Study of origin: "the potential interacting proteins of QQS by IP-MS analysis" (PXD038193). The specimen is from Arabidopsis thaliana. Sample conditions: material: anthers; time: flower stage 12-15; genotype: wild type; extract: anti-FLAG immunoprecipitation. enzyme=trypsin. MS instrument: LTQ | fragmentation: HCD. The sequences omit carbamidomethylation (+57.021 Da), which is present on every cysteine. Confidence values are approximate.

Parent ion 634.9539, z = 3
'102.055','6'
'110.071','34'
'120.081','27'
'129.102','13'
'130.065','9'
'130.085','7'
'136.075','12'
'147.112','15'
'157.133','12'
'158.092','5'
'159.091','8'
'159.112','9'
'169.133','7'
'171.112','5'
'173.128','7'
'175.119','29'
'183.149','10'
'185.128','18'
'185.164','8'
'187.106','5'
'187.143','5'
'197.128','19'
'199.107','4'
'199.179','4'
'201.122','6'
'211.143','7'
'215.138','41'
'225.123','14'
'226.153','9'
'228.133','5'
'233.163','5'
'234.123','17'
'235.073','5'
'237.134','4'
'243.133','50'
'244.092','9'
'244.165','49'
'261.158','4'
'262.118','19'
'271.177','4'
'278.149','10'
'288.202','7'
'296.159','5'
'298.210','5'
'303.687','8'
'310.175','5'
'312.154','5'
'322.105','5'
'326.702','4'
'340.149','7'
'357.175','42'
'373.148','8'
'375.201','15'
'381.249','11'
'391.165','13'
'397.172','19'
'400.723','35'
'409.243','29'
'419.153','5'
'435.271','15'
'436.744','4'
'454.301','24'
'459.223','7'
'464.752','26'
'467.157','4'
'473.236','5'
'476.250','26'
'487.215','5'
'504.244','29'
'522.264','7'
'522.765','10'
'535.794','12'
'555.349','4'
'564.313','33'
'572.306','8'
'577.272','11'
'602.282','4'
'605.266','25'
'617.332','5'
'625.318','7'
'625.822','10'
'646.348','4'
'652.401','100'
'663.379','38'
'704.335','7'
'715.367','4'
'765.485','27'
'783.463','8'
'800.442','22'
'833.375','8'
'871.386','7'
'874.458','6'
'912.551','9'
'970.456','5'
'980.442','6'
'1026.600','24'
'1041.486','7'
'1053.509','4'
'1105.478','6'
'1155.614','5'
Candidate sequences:
- SM(+15.99)SYSIIGGEM(+15.99)LEYYK (90%)
PTMs: oxidation on M2 and oxidation on M11
Elemental formula: C84H127N17O29S2
Precursor mass error: -1.5 ppm
Matched intensity: 8%
Cleavages seen: 8 of 15
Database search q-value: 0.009
Observed mass: 1901.840 Da
Residues the ladder does not order: S1-M2, Y4-I7, G8-M11
Ion assignments:
102.055  imm. E
129.102  y1-18
130.085  y1-17
136.075  imm. Y
147.112  y1
235.073  b2
310.175  y2
322.105  b3
467.157  b4-18
473.236  y3
487.215  y7-18^2
602.282  y4
715.367  y5
1041.486  y9-64
1105.478  y9